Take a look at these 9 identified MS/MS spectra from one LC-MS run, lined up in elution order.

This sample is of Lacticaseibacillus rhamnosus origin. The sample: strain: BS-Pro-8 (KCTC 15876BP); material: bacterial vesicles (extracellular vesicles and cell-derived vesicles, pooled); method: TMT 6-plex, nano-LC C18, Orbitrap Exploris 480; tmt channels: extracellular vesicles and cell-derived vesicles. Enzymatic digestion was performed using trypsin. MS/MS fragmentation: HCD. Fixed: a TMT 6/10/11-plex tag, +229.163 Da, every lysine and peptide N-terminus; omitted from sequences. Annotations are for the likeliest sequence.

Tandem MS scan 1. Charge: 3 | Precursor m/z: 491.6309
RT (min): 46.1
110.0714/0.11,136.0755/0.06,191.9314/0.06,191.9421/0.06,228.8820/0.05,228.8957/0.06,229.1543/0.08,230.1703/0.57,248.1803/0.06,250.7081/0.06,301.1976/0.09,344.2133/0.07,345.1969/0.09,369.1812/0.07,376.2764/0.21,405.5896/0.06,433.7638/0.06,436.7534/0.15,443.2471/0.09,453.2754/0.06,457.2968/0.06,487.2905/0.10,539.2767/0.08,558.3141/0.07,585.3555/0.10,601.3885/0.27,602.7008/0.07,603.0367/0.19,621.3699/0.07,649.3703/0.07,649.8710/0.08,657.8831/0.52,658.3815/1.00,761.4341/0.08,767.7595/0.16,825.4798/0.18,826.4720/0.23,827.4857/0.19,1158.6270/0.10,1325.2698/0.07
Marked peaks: intact tag 230.1703; y4++ 301.1976; b1 344.2133; y1 376.2764; b5++ 436.7534; b2 457.2968; b3 585.3555; y4 601.3885
Proposed peptides:
* NLQMRPGAK | secure, 99%
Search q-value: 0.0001 | Source protein: ATP synthase subunit a (atpB, A0AAP8J3F4)

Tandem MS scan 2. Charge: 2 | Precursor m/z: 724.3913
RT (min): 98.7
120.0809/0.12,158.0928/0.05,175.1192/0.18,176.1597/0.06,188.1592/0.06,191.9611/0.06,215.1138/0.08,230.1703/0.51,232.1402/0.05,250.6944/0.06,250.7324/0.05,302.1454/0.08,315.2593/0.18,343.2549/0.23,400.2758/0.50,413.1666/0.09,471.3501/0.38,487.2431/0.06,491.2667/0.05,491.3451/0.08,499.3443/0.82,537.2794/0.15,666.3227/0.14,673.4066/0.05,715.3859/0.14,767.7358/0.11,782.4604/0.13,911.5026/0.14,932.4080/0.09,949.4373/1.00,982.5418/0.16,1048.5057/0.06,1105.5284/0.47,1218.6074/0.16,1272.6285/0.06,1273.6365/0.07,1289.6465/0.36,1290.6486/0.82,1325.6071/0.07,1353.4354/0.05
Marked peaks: imm. F 120.0809; y1-NH3 158.0928; y1 175.1192; y2-NH3 215.1138; intact tag 230.1703; y2 232.1402; y3-NH3 302.1454; a1 315.2593; b1 343.2549; b2 400.2758; int PGEE 413.1666; a3 471.3501; b3 499.3443; y5 537.2794; y6 666.3227; precursor-H2O++ 715.3859; b6 782.4604; b7 911.5026; y9-NH3 932.4080; y9 949.4373; b8 982.5418; y10 1048.5057; y11 1105.5284
Proposed peptides:
* LGVPGEEAFSGR | secure, 99%
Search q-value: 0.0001 | Source protein: Thioredoxin reductase (trxB, A0A171JAH8)

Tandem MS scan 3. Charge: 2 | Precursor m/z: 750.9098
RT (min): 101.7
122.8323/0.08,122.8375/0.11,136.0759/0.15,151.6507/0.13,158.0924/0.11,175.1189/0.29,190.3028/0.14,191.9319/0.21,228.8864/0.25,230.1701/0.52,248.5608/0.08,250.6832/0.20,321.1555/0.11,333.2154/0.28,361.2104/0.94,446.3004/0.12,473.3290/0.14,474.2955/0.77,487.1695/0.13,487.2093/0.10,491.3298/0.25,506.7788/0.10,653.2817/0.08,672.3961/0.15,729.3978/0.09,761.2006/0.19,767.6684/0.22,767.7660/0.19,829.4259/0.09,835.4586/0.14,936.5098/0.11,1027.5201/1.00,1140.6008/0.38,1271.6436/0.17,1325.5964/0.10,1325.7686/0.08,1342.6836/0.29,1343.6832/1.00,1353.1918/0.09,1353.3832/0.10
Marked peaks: imm. Y 136.0759; y1-NH3 158.0924; y1 175.1189; intact tag 230.1701; y2-NH3 321.1555; a1 333.2154; b1 361.2104; a2 446.3004; b2 474.2955; b4 672.3961; y6 829.4259; b5 835.4586; b6 936.5098; y8 1027.5201; y9 1140.6008
Proposed peptides:
* MLPTYTQVYR | secure, 99%
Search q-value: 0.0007

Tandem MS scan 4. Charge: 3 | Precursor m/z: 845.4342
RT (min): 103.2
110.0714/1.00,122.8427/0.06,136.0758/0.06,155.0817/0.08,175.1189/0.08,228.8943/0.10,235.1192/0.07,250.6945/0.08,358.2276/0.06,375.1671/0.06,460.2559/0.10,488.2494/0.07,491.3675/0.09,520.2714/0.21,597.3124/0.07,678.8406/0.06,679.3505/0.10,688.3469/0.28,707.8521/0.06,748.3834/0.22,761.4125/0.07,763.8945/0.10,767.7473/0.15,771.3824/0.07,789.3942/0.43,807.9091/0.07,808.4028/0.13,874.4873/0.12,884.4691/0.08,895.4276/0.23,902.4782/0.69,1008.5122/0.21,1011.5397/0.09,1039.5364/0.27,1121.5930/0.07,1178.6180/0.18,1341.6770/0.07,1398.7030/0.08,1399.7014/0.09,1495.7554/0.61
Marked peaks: imm. H 110.0714; imm. Y 136.0758; int PG 155.0817; y1 175.1189; int HP 235.1192; b1 358.2276; int PGYG 375.1671; int PGYGL 488.2494; b8++ 520.2714; b10++ 597.3124; b11++ 678.8406; y6 679.3505; b5 688.3469; y14++ 748.3834; b13++ 763.8945; b6-H2O 771.3824; b6 789.3942; y15-H2O++ 807.9091; y7 808.4028; a7 874.4873; b7-H2O 884.4691; y8 895.4276; b7 902.4782; y9 1008.5122; a8 1011.5397; b8 1039.5364; y10 1121.5930; y11 1178.6180; y12 1341.6770; y13 1398.7030; y13 13C 1399.7014; y14 1495.7554
Proposed peptides:
* QSGADTIHPGYGLLSENATFAR | secure, 99%
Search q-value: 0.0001

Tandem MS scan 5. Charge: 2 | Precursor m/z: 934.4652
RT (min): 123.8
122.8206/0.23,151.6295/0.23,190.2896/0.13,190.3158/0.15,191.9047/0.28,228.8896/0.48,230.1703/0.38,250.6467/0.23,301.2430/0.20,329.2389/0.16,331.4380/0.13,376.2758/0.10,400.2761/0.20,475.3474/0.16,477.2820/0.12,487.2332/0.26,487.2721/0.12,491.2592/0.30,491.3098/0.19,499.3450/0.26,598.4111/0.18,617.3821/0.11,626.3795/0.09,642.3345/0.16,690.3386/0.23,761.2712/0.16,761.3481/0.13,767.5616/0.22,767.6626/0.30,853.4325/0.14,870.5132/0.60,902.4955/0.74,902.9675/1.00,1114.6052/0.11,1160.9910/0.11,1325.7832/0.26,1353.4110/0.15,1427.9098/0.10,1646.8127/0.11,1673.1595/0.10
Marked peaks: intact tag 230.1703; a1 301.2430; b1 329.2389; b2 400.2761; y4-NH3 487.2332; b3 499.3450; b4 598.4111; y5 690.3386; y14-H2O++ 761.3481
Proposed peptides:
* VAVVM[Oxidation]GSSSDWPTMR | probable, 90%
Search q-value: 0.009 | Source protein: N5-carboxyaminoimidazole ribonucleotide mutase (purE, A0A7Y7QFD8)

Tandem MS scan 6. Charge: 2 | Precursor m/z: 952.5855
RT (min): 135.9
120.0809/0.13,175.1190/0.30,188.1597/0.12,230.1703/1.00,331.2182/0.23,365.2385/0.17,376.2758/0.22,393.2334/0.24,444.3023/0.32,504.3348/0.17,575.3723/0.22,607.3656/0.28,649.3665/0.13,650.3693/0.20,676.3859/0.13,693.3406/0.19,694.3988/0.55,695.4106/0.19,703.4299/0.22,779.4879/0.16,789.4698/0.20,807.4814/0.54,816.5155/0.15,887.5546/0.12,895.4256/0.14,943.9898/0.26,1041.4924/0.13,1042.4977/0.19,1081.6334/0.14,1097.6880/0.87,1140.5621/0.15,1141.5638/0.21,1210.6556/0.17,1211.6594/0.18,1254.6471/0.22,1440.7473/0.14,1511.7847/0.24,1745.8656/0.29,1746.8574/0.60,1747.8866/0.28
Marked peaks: intact tag 230.1703; b1 331.2182; y1 376.2758; b2 444.3023; y2 504.3348; y3 575.3723; b3 607.3656; b4-H2O 676.3859; b4 694.3988; y4 703.4299; a5 779.4879; b5-H2O 789.4698; b5 807.4814; y5 816.5155; y6 887.5546; y8 1097.6880
Proposed peptides:
* TLYSIPLALQAQK | secure, 99%
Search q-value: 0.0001 | Source protein: CTP synthase (pyrG, A0A0E3CKW0)

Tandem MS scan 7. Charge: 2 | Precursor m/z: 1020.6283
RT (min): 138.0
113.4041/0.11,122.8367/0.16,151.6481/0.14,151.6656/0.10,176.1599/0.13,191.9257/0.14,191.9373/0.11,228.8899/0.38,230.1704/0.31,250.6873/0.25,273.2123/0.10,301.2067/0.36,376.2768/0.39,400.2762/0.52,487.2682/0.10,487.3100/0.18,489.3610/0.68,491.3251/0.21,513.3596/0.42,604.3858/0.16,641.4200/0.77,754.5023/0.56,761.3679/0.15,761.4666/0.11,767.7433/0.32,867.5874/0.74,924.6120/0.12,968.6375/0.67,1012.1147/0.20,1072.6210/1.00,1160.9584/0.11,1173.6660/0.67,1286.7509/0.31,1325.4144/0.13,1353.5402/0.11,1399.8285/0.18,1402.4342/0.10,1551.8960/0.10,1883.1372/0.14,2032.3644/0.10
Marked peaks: intact tag 230.1704; a1 273.2123; b1 301.2067; y1 376.2768; b2 400.2762; y2 489.3610; b3 513.3596; y3 604.3858; b4 641.4200; b5 754.5023; b6 867.5874; b7 968.6375; precursor-NH3++ 1012.1147; y8 1072.6210; y9 1173.6660; y10 1286.7509; y11 1399.8285; b13 1551.8960
Proposed peptides:
* AVIQLITPGTNVDIK | secure, 99%
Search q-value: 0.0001 | Source protein: DNA mismatch repair protein MutS (mutS, A0A7Y7QD90)

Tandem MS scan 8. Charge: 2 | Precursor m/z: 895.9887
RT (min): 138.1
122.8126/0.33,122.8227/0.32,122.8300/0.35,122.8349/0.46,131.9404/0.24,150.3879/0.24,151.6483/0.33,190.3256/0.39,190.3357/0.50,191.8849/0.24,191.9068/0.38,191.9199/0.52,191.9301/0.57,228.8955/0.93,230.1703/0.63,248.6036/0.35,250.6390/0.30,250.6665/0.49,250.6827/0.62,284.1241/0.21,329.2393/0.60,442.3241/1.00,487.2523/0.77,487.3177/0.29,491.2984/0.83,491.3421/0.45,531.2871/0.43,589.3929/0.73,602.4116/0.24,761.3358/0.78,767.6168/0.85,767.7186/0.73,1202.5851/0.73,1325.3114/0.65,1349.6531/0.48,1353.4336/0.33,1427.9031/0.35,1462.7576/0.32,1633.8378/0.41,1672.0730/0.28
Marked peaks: intact tag 230.1703; b1 329.2393; b2 442.3241; y5 531.2871; b3 589.3929; y11 1202.5851; y12 1349.6531
Proposed peptides:
* VLFPQMSIDAEVGR | probable, 90%
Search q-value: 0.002

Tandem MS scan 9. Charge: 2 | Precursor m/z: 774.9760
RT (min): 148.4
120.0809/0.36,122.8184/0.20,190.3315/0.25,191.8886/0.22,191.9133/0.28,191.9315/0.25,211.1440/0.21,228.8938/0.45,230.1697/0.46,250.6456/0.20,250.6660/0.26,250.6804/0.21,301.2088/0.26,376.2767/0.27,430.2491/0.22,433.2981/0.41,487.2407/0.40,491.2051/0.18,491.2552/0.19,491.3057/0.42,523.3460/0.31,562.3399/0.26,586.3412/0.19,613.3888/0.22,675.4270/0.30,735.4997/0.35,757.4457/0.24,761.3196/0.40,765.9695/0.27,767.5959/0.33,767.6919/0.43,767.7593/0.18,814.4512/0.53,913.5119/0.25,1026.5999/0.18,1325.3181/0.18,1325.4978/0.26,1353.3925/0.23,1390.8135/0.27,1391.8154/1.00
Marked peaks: imm. F 120.0809; intact tag 230.1697; b1 301.2088; y1 376.2767; b2 430.2491; y2 523.3460; b4 586.3412; y4 735.4997; precursor-H2O++ 765.9695; b6 814.4512; b7 913.5119; b8 1026.5999
Proposed peptides:
* AEGVLDVLFK | secure, 99%
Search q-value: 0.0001